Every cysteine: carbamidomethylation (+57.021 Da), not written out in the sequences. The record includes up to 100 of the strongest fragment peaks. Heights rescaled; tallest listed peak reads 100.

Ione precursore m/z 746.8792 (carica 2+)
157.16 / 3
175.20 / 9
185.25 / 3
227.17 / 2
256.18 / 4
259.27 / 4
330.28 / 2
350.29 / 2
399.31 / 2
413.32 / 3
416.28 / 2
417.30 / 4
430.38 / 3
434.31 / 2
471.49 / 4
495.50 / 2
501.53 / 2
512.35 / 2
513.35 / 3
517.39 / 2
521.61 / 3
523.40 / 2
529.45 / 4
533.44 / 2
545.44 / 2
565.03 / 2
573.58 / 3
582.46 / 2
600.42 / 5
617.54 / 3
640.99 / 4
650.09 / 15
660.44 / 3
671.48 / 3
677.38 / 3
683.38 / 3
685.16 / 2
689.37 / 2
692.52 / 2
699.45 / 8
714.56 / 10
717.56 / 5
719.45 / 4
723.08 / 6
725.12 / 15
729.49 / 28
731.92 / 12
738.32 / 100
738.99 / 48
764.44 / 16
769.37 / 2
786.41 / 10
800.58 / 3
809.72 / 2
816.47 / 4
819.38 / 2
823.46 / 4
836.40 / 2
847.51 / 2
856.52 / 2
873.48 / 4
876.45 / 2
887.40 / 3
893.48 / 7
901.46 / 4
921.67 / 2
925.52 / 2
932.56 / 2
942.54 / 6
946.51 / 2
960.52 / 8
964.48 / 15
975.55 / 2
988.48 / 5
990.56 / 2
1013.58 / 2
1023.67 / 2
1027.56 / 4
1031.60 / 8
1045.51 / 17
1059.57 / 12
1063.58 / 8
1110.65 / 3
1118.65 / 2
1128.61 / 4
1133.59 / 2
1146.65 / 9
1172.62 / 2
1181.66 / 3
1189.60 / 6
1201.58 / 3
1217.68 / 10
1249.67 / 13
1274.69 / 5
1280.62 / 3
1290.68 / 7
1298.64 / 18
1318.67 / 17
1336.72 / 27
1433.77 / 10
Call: RSWVAESGSVSATR
Assignment confidence: almost certain
Not ruled out: none
Modifications: none
Calculated monoisotopic mass: 1491.7430 Da
Mass error: +0.6 ppm
Cleavages seen: 13 of 13
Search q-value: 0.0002
Precursor neutral mass: 1491.744 Da
Residues whose order the peaks leave open: none
Fragment ions: y(1)-18 157.16, y(1) 175.20, b(2)-17 227.17, y(2)-17 259.27, b(3)-17 413.32, y(4)-18 416.28, y(4)-17 417.30, b(3) 430.38, y(4) 434.31, b(4)-17 512.35, b(4) 529.45, y(5) 533.44, b(5)-18 582.46, b(5) 600.42, y(7) 677.38, b(6) 729.49, precursor-18^2 738.32, y(8) 764.44, b(7) 816.47, b(8)-17 856.52, b(8) 873.48, y(9)-17 876.45, y(9) 893.48, a(9) 932.56, b(9)-18 942.54, y(10)-18 946.51, b(9) 960.52, y(10) 964.48, a(10) 1031.60, y(11)-18 1045.51, b(10) 1059.57, y(11) 1063.58, a(11) 1118.65, b(11)-18 1128.61, b(11) 1146.65, a(12) 1189.60, b(12) 1217.68, y(12) 1249.67, a(13) 1290.68, b(13) 1318.67, y(13) 1336.72

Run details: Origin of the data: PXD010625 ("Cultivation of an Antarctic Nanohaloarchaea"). Sample details: run type: fraction series; organism: Candidatus Nanohaloarchaeum antarcticus with Halorubrum lacusprofundi (enrichment co-culture); material: cells (whole cell protein extract); extract: SDS-PAGE gel slice, in-gel trypsin digest; fraction: gel slice below 52 kDa. Proteins were proteolysed with trypsin. The peptides were measured on Orbitrap Fusion Lumos. Fragment m/z values are accurate only to about 0.5.